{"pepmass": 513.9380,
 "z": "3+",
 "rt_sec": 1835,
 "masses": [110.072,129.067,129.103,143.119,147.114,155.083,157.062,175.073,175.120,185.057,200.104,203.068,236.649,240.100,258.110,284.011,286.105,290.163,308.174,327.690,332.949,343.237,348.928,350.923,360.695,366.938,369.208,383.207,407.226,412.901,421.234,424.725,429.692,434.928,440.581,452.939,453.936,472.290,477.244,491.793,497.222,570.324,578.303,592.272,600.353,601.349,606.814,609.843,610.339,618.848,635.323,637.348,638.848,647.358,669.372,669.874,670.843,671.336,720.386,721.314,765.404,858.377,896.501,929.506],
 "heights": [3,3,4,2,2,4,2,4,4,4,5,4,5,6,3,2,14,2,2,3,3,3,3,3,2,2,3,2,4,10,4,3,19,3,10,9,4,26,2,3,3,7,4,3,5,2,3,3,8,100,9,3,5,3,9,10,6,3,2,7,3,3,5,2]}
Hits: {"DSTPSRPAQQPLSR": "99%"}
Modified residues: none
Elemental formula: C63H106N22O23
Monoisotopic mass: 1538.7801 Da
Error: +7.8 ppm
Species: Homo sapiens
Observed mass: 1538.792 Da
Order not shown by the fragments: D1-S2, S5-R6, P7-Q9, P11-S13
Ions assigned: y1 175.120 | y4 472.290 | y4++ 236.649 | y5 600.353 | y8 896.501 | y10++ 570.324 | y11++ 618.848 | y11+++ 412.901 | y12++ 669.372 | b2 203.068 | y11-H2O++ 609.843 | y11-NH3++ 610.339 | b2-H2O 185.057 | b3-H2O 286.105 | a2 175.073 | int(AQ) 200.104 | int(PSRPAQ) 637.348 | y12++ isotope 669.874

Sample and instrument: The sample was obtained from Homo sapiens. Enzyme used for proteolysis: trypsin. The experiment used HCD for fragmentation.